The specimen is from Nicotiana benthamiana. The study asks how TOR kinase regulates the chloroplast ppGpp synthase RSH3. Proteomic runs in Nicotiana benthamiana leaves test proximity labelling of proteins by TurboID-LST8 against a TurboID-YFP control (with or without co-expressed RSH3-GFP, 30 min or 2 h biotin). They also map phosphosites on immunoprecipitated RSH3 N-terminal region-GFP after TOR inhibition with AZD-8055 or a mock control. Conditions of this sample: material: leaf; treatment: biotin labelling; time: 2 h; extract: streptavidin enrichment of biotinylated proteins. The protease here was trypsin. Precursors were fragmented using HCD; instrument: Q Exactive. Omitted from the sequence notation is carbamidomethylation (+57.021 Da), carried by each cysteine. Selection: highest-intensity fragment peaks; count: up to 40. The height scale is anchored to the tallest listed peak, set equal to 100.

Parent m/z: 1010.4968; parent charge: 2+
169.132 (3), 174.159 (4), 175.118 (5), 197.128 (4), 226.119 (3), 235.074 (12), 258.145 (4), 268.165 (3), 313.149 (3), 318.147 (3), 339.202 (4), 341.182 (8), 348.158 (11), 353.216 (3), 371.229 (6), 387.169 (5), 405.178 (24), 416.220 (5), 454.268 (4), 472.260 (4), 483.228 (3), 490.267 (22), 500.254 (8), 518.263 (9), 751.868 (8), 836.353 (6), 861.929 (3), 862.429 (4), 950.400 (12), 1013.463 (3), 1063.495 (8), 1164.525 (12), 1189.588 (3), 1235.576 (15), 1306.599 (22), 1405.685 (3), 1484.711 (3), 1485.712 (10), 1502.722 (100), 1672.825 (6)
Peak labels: internal-PV-CO = 169.132 | internal-PV = 197.128 | b(2) = 235.074 | y(3)-NH3 = 258.145 | internal-GLP = 268.165 | internal-PVAA = 339.202 | b(4)-CH4SO = 341.182 | b(3) = 348.158 | internal-SLGL = 371.229 | b(4)-H2O = 387.169 | b(4) = 405.178 | b(5)-CH4SO = 454.268 | y(5) = 490.267 | b(5)-H2O = 500.254 | b(5) = 518.263 | y(15)(2+) = 751.868 | y(8) = 836.353 | y(9) = 950.400 | y(10) = 1063.495 | y(11) = 1164.525 | y(12) = 1235.576 | y(13) = 1306.599 | y(14) = 1405.685 | y(15)-H2O = 1484.711 | y(15)-NH3 = 1485.712 | y(15) = 1502.722 | y(17) = 1672.825
Peptide call: M(ox)SLGLPVAATINCADNTGAK (prob. 0.99)
Modifications: oxidation on M1; Monoisotopic mass: 2018.9765 Da; Intensity explained: 88%; Neutral mass: 2018.979 Da; Residues whose order the peaks leave open: M1-S2, C13-D15, N16-K20